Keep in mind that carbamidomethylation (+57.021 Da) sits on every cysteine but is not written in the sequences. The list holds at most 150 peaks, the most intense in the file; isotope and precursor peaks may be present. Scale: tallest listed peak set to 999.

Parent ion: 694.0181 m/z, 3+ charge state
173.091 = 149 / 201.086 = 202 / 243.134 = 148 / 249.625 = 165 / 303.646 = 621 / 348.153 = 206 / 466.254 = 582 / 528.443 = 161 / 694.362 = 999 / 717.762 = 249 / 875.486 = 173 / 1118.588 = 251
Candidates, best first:
* AEFLEAMGLNESGVDKLTR | 0.60
* other | 0.40
Observed mass: 2079.032 Da
Peak identities:
a2 173.091
b2 201.086
b3 348.153
y8 875.486
y10 1118.588

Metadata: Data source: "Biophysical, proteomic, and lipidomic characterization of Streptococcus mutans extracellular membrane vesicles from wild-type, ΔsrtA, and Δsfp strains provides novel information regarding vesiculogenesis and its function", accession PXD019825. The sample analysed here came from Streptococcus mutans serotype C. The protein sample was treated with trypsin for digestion. Data acquired on Q Exactive HF.